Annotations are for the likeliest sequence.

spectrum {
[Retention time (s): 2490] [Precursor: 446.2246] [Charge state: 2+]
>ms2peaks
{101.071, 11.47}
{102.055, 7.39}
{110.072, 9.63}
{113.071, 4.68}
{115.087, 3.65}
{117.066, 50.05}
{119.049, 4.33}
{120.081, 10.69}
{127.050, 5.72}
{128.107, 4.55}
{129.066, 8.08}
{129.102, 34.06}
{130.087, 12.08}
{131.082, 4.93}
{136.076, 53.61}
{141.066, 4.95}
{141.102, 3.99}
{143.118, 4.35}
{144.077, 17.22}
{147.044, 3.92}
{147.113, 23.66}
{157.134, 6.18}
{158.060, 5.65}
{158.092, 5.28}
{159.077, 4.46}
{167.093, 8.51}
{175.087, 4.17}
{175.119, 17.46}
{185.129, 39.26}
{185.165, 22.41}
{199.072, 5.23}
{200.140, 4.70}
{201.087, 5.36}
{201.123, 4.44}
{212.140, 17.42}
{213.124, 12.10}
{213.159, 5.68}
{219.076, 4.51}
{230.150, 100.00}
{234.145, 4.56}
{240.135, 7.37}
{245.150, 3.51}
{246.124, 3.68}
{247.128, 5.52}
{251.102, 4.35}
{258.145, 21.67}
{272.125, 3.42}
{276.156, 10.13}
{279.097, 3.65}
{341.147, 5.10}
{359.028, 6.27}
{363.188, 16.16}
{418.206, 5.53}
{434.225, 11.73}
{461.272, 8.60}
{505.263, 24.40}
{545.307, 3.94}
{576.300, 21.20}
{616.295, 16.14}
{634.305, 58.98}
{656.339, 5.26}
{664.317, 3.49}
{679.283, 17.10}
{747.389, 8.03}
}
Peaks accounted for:
y_1 147.11
y_2 276.16
y_3 363.19
y_4 434.23
y_5 505.26
y_6 634.31
y_7 747.39
b_2 258.15
b_6 616.30
y_1-H2O 129.10
y_1-NH3 130.09
b_2-H2O 240.14
a_1 117.07
a_2 230.15
internal AS-CO 131.08
internal AS-H2O 141.07
internal AS 159.08
internal EA 201.09
internal EAA 272.13
Imm-E 102.06
Ranked matches:
#1 [Carbamidomethyl]-SLEAASEK | 85%
Mods: carbamidomethylation on the N-terminus
Share of listed intensity explained: 51%
Backbone bonds with an ion: 7 of 7
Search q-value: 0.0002
Source protein: Tropomyosin alpha-4 chain (TPM4, P67936)
Location: 170-177
Protein's organism: Homo sapiens

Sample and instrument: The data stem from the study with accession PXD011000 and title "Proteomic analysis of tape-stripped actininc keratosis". Sample origin: Homo sapiens. Sample conditions: material: skin stratum corneum (tape strip); clinical group: actinic keratosis lesion. Digestion of the proteins employed trypsin. Instrument: Q Exactive, HCD.